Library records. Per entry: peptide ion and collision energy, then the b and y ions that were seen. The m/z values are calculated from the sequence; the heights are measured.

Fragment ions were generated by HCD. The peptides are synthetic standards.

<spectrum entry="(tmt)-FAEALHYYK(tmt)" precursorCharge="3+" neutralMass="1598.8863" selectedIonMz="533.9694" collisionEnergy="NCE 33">
<MZ>376.276 420.234 448.276 449.753 512.295 531.284 539.339 577.318 612.335 612.816 648.355 702.402 761.440 839.461 898.498</MZ>
<int>32 39 4 61 3 12 92 20 2 3 64 91 100 9 3</int>
<assignment>"y1" "y4^2" "b2" "b6^2" "y6^2" "b7^2" "y2" "b3" "y8^2" "b8^2" "b4" "y3" "b5" "y4" "b6"</assignment>
</spectrum>

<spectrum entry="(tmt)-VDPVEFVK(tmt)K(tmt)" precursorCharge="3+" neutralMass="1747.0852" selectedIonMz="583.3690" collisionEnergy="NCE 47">
<MZ>329.239 367.270 376.276 416.805 444.266 490.339 541.318 554.860 604.394 640.387 652.921 710.434 733.534 769.429 832.602 916.498 1015.566 1108.713</MZ>
<int>30 4 42 4 100 10 11 8 5 6 17 4 10 17 6 8 3 4</int>
<assignment>"b1" "y2^2" "y1" "y3^2" "b2" "y4^2" "b3" "y5^2" "y6^2" "b4" "y7^2" "y8^2" "y2" "b5" "y3" "b6" "b7" "y5"</assignment>
</spectrum>

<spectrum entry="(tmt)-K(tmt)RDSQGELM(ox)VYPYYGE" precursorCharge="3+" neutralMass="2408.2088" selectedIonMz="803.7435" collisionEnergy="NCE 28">
<MZ>148.060 205.082 368.145 429.782 531.209 628.261 630.359 686.901 760.419 791.325 809.953 858.556 891.485 940.011 1021.543 1103.074 1131.585</MZ>
<int>7 10 18 2 1 32 5 5 32 6 55 2 100 3 29 4 2</int>
<assignment>"y1" "y2" "y3" "b3^2" "y4" "y5" "b7^2" "b8^2" "b9^2" "y6" "b10^2" "b3" "b11^2" "b12^2" "b13^2" "b14^2" "b15^2"</assignment>
</spectrum>

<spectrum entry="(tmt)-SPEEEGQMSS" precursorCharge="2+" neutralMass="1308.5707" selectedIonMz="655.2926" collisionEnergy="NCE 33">
<MZ>106.050 193.082 317.202 324.122 414.255 543.298 672.340 801.383 858.404 986.463 1117.503</MZ>
<int>5 31 48 12 2 49 80 66 34 100 10</int>
<assignment>"y1" "y2" "b1" "y3" "b2" "b3" "b4" "b5" "b6" "b7" "b8"</assignment>
</spectrum>

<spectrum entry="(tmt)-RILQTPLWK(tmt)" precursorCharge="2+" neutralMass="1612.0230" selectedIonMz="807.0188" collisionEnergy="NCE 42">
<MZ>376.276 386.271 499.355 562.355 612.439 740.498 772.492 841.546 873.540 1051.682</MZ>
<int>100 36 6 32 8 7 43 7 9 5</int>
<assignment>"y1" "b1" "b2" "y2" "b3" "b4" "y4" "b5" "y5" "b7"</assignment>
</spectrum>

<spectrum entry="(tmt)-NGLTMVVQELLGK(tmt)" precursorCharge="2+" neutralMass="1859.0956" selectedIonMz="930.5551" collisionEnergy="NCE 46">
<MZ>344.213 376.276 401.235 433.297 514.319 546.381 615.366 659.465 746.407 788.508 845.475 944.544 1015.635 1072.602 1201.645</MZ>
<int>58 26 85 56 70 29 100 15 87 8 48 17 4 9 7</int>
<assignment>"b1" "y1" "b2" "y2" "b3" "y3" "b4" "y4" "b5" "y5" "b6" "b7" "y7" "b8" "b9"</assignment>
</spectrum>

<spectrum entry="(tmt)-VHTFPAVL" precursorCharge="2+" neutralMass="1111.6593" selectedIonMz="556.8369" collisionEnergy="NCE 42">
<MZ>132.102 231.170 302.207 329.239 357.710 399.260 406.237 441.755 466.298 567.345 714.414 811.466 882.503</MZ>
<int>11 33 1 89 67 10 21 7 100 86 59 4 7</int>
<assignment>"y1" "y2" "y3" "b1" "b4^2" "y4" "b5^2" "b6^2" "b2" "b3" "b4" "b5" "b6"</assignment>
</spectrum>

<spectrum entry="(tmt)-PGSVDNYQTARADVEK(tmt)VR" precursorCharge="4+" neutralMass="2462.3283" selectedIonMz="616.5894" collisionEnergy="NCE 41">
<MZ>175.119 274.187 316.226 380.748 384.244 430.282 471.276 523.314 570.345 593.662 631.445 685.372 687.407 709.865 745.383 751.436 763.746 799.415 802.897 832.968 859.556 889.989 916.952 947.503 962.478 974.583 997.037 1040.553 1045.620 1069.064</MZ>
<int>100 6 16 3 12 75 43 8 21 14 4 57 12 4 17 8 7 36 19 4 9 15 7 14 8 3 6 7 4 21</int>
<assignment>"y1" "y2" "y3^2" "y4^2" "b2" "y5^2" "b3" "y7^2" "b4" "y13^3" "y3" "b5" "y10^2" "b11^2" "b12^2" "y11^2" "b17^3" "b6" "b13^2" "y12^2" "y5" "y13^2" "b15^2" "y14^2" "b7" "y6" "y15^2" "y16^2" "y7" "y17^2"</assignment>
</spectrum>

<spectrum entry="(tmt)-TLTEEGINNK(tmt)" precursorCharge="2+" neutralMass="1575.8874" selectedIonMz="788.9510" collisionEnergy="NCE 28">
<MZ>331.218 376.276 444.302 490.319 545.350 604.362 623.846 674.392 717.446 774.467 803.435 860.456 903.510 973.540 1032.552 1087.583 1133.600 1201.626 1246.684</MZ>
<int>100 59 84 41 46 64 2 57 14 74 63 22 36 21 19 12 27 8 17</int>
<assignment>"b1" "y1" "b2" "y2" "b3" "y3" "y9^2" "b4" "y4" "y5" "b5" "b6" "y6" "b7" "y7" "b8" "y8" "b9" "y9"</assignment>
</spectrum>

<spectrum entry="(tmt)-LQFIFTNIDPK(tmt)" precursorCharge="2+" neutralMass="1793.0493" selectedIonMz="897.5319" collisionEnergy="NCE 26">
<MZ>343.254 376.276 471.313 473.328 588.355 618.381 701.440 731.465 815.482 878.534 916.530 979.581 1063.599 1093.624 1176.683 1206.708 1321.735 1323.751 1451.810</MZ>
<int>4 1 4 100 4 5 1 8 2 5 3 3 5 2 2 4 59 2 2</int>
<assignment>"b1" "y1" "b2" "y2" "y3" "b3" "y4" "b4" "y5" "b5" "y6" "b6" "y7" "b7" "y8" "b8" "b9" "y9" "y10"</assignment>
</spectrum>